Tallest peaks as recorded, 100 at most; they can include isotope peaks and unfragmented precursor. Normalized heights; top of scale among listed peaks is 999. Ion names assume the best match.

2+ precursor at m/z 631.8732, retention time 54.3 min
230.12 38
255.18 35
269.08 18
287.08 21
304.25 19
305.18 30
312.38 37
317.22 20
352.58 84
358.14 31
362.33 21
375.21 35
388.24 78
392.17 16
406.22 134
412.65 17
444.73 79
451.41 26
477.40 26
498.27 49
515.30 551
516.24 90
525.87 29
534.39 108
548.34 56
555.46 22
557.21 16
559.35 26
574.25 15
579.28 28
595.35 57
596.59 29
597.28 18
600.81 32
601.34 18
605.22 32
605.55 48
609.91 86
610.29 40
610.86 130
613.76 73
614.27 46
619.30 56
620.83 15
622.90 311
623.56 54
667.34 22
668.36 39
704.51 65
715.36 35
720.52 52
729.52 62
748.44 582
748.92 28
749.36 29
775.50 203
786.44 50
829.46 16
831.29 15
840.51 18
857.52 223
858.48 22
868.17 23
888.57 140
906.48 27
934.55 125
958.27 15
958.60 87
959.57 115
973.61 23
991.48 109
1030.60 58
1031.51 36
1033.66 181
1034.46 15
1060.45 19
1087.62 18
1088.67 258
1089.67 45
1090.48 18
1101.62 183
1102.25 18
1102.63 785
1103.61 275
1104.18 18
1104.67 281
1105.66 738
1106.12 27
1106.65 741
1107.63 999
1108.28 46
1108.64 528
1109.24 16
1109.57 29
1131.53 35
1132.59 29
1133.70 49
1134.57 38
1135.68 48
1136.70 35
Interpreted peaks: 375.21 (y3 +AER); 559.35 (y5 +AL); 729.52 (y7 +VA); 857.52 (y8 +Q); 406.22 (b1 +[TMTpro]-T); 534.39 (b2 +Q); 704.51 (b4 +VA); 775.50 (b5 +A); 888.57 (b6 +L); 959.57 (b7 +A); 1088.67 (b8 +E); 622.90 (prec-H2O²⁺); 858.48 (y8+i); 1089.67 (b8+i)
Putative IDs:
#1 [TMTpro]-TQVAALAER	good
Chemical formula: C48[13C]7H96N14[15N]2O17
Precursor error: +0.3 ppm
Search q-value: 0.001
Order taken from the database: V3-A4

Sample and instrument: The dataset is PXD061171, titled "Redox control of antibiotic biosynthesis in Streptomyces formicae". The origin of the sample is Streptomyces formicae. Experimental condition: material: whole-cell biomass; medium: SFM agar; time: 5 days growth. Digest: trypsin. The fragmentation method was CID, and the measurements were made on Orbitrap Eclipse. Fragment m/z values are accurate only to about 0.5.